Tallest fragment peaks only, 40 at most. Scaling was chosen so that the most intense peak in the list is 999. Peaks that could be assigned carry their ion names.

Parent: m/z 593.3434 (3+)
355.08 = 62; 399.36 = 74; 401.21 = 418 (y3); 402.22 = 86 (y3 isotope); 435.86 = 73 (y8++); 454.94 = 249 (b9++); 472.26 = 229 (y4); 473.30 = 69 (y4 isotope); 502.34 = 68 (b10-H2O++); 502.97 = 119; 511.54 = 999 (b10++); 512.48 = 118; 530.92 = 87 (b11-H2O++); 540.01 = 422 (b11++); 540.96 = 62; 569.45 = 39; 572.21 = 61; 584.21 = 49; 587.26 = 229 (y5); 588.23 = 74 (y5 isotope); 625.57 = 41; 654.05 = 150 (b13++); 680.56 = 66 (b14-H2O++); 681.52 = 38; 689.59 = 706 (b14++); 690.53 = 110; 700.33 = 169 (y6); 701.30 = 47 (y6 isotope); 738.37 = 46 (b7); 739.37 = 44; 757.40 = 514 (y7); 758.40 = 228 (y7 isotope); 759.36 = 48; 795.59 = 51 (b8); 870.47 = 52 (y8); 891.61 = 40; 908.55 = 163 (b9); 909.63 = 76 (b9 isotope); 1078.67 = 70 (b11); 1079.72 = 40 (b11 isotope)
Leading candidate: QVLANVLGILGIDAPER 99%
Chemical formula: C79H136N22O24
Theoretical neutral mass: 1777.0098 Da
Intensity explained: 86%
Cleavages seen: 8 of 16
Neutral mass: 1777.008 Da

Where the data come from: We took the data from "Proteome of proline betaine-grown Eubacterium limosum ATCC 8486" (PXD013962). The sample derives from Eubacterium limosum. The study asks which enzymes let the human gut acetogen Eubacterium limosum demethylate proline betaine to N-methyl proline. Cells grown on defined medium with proline betaine were profiled by proteomics, and the proteomes were compared with lactate-grown cells to find the proline betaine:tetrahydrofolate methyltransferase system. Recorded for this sample: strain: ATCC 8486; material: cells; medium: defined medium with 50 mM proline betaine; treatment: growth substrate proline betaine. Proteolytic enzyme: trypsin. The mass spectrometer was Orbitrap Fusion. Fragment masses are of low resolution, good to about 0.5 m/z.